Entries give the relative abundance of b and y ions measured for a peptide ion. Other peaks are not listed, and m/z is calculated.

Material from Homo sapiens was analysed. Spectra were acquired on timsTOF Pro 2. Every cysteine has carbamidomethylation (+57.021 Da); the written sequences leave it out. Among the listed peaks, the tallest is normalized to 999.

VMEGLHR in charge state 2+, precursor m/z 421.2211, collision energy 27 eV
312.178 999 <y2>
425.262 356 <y3>
482.283 493 <y4>
611.326 506 <y5>
742.366 301 <y6>

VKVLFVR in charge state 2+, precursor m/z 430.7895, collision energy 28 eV
274.187 89 <y2>
327.239 111 <b3>
421.256 47 <y3>
534.340 445 <y4>
633.408 999 <y5>
761.503 294 <y6>

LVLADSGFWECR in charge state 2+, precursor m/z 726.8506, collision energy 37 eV
213.160 360 <b2>
326.244 320 <b3>
335.150 133 <y2>
397.281 200 <b4>
464.192 413 <y3>
512.308 719 <b5>
599.340 133 <b6>
650.271 733 <y4>
656.361 133 <b7>
797.340 133 <y5>
854.361 133 <y6>
941.393 786 <y7>
989.509 173 <b9>
1056.420 999 <y8>
1127.458 320 <y9>
1240.542 693 <y10>
1339.610 173 <y11>

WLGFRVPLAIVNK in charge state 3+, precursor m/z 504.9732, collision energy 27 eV
261.156 233 <y2>
360.224 681 <y3>
377.745 467 <y7++>
473.308 112 <y4>
485.287 233 <b8++>
520.806 243 <b9++>
577.348 514 <b10++>
578.864 364 <y10++>
607.374 784 <y11++>
657.429 299 <y6>
663.916 999 <y12++>
754.482 233 <y7>
1040.604 93 <b9>
1153.688 103 <b10>

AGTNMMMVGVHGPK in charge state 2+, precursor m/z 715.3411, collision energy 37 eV
301.187 252 <y3>
344.156 407 <b4>
438.246 592 <y4>
475.197 318 <b5>
537.314 511 <y5>
594.336 999 <y6>
606.237 355 <b6>
693.404 407 <y7>
824.445 659 <y8>
955.485 318 <y9>
1086.526 81 <y10>
1129.495 259 <b11>
1186.517 74 <b12>
1200.569 222 <y11>
1358.638 74 <y13>

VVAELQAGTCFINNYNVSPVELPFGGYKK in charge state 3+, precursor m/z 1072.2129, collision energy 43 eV
399.224 999 <b4>
512.308 565 <b5>
519.785 679 <y9++>
617.845 528 <y11++>
640.366 226 <b6>
661.361 811 <y12++>
711.404 452 <b7>
768.425 698 <b8>
796.435 207 <y7>
869.473 622 <b9>
1173.583 226 <y20++>
1224.107 207 <y21++>
1234.683 961 <y11>
1252.618 207 <y22++>
1288.136 923 <y23++>
1289.656 396 <b12>
1321.715 245 <y12>
1352.165 754 <y24++>
1408.707 207 <y25++>
1473.229 396 <y26++>
1558.281 207 <y28++>

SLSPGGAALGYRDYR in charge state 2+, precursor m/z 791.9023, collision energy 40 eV
288.155 298 <b3>
338.182 659 <y2>
453.209 255 <y3>
570.288 999 <b7>
609.310 744 <y4>
754.409 446 <b9>
1245.622 680 <b13>
1295.649 213 <y12>
1382.681 701 <y13>

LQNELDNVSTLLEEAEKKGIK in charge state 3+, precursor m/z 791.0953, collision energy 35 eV
242.150 559 <b2>
317.218 247 <y3>
356.193 321 <b3>
387.248 770 <y7++>
451.769 522 <y8++>
485.235 522 <b4>
516.290 211 <y9++>
572.832 541 <y10++>
573.408 477 <y5>
629.374 247 <y11++>
679.898 220 <y12++>
702.451 440 <y6>
713.346 422 <b6>
723.414 458 <y13++>
773.488 367 <y7>
829.970 477 <y15++>
887.483 192 <y16++>
902.531 339 <y8>
944.025 458 <y17++>
1008.547 458 <y18++>
1013.490 275 <b9>
1031.573 275 <y9>
1056.545 119 <b19++>
1065.568 999 <y19++>
1113.087 202 <b20++>
1144.657 394 <y10>
1445.821 183 <y13>

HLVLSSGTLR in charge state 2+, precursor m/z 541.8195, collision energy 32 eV
251.150 480 <b2>
350.219 186 <b3>
389.251 70 <y3>
463.303 250 <b4>
533.304 378 <y5>
550.335 224 <b5>
620.336 192 <y6>
733.420 999 <y7>
832.489 986 <y8>
945.573 468 <y9>

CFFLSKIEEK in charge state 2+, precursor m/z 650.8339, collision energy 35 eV
308.106 999 <b2>
405.198 320 <y3>
455.175 466 <b3>
518.282 398 <y4>
646.377 407 <y5>
655.291 330 <b5>
733.409 417 <y6>
846.493 97 <y7>
993.562 398 <y8>
1025.512 116 <b8>
1140.630 204 <y9>
1154.555 437 <b9>